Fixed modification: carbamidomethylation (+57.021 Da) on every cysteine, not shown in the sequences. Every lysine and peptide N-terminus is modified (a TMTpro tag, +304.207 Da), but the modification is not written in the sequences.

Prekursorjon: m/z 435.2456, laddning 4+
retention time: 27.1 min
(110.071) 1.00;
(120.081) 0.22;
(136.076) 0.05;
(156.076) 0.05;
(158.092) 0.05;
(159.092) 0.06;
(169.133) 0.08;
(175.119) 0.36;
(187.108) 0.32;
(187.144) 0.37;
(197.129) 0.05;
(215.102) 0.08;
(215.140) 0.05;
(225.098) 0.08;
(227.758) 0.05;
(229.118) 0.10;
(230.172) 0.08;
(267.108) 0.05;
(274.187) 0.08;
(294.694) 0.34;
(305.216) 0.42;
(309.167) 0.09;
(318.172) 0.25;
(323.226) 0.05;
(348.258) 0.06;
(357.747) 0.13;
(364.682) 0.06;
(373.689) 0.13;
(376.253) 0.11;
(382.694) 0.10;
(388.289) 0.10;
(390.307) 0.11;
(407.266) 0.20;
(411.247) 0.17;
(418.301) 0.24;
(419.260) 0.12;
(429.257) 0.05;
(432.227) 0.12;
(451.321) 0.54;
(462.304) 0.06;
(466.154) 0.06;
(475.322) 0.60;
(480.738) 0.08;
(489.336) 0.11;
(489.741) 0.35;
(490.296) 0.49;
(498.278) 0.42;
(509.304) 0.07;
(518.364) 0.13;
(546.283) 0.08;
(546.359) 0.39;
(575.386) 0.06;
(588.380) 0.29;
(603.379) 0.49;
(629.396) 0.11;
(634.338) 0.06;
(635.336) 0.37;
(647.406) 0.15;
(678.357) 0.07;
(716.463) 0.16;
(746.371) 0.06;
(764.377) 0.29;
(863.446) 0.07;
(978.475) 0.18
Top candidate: LGATIDVEHSHVR
Posterior probability: 0.99
Other candidates: none close
Modifications: only the fixed ones
Chemical formula: C69[13C]7H125N21[15N]2O23
Explained intensity: 64%
From protein: Ras-related GTP-binding protein A (RRAGA, Q7L523)
Species: Homo sapiens
Labelled peaks:
m/z 110.07: H immonium
m/z 158.09: y1-NH3
m/z 175.12: y1
m/z 187.11: internal-DV-CO
m/z 187.14: internal-TI-CO
m/z 197.13: internal-TI-H2O
m/z 215.10: internal-DV
m/z 215.14: internal-TI
m/z 225.10: internal-HS
m/z 229.12: internal-ID
m/z 267.11: internal-EH
m/z 274.19: y2
m/z 305.22: cleaved tag
m/z 309.17: y5-H2O^2+
m/z 318.17: y5^2+
m/z 373.69: y6-H2O^2+
m/z 382.69: y6^2+
m/z 390.31: a1
m/z 411.25: y3
m/z 418.30: b1
m/z 432.23: y7^2+
m/z 475.32: b2
m/z 480.74: y8-H2O^2+
m/z 489.74: y8^2+
m/z 498.28: y4
m/z 518.36: a3
m/z 546.28: y9^2+
m/z 546.36: b3
m/z 629.40: b4-H2O
m/z 635.34: y5
m/z 647.41: b4
m/z 746.37: y6-H2O
m/z 764.38: y6
m/z 863.45: y7
m/z 978.48: y8

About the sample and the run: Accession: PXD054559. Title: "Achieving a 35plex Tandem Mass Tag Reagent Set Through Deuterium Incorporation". Sample from Homo sapiens. Conditions of this sample: material: cells. The digestion used trypsin. Precursors were fragmented using HCD.